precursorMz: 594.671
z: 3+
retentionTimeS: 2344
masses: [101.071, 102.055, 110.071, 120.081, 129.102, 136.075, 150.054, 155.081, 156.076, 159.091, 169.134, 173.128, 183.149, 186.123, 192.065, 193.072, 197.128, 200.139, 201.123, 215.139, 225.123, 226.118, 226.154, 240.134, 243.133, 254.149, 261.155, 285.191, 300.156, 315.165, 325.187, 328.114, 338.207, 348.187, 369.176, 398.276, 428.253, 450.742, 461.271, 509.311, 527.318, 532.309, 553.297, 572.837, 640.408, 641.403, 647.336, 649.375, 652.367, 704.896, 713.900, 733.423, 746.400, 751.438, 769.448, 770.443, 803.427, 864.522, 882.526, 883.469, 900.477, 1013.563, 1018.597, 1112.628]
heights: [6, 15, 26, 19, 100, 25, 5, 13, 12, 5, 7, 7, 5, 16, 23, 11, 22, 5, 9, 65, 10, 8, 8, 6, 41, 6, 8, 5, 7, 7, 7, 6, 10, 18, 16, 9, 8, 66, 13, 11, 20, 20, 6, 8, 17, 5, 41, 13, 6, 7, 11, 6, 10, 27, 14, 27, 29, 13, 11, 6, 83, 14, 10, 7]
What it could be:
* ELLEGKVLPGVDALSNK (confidence 0.99)
Modifications: none
Chemical formula: C79H136N20O26
Calculated monoisotopic mass: 1780.9935 Da
Bonds covered: 13 of 16
Protein: Phosphoglycerate kinase (LOC103510946, A0A1S3D5F9)
Residues: 399-415
Protein's organism: Diaphorina citri
Neutral mass: 1780.991 Da
Identified fragments: y2 261.155; y3 348.187; y4 461.271; y5 532.309; y6 647.336; y7 746.400; y8 803.427; y9 900.477; y9++ 450.742; y10 1013.563; y11 1112.628; y13++ 649.375; y14++ 713.900; y15++ 770.443; b2 243.133; b7 769.448; b8 882.526; y1-H2O 129.102; y6-H2O++ 315.165; y14-H2O++ 704.896; b2-H2O 225.123; b3-H2O 338.207; b6-H2O 652.367; b7-H2O 751.438; b8-H2O 864.522; b10-H2O 1018.597; a1 102.055; a2 215.139; internal PG 155.081; internal LS-CO 173.128; internal GK 186.123; internal LS 201.123; internal PGV 254.149; internal GKV 285.191; internal LEG 300.156; internal PGVD 369.176; internal GKVL 398.276; internal LEGK 428.253; internal PGVDAL 553.297

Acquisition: The biological material was derived from Diaphorina citri. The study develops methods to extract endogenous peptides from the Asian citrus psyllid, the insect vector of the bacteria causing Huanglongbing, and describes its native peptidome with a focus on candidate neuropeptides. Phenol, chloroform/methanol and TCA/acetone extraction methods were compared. These peptides were analyzed without prior protease digestion. The measurements were made on Orbitrap Fusion Lumos.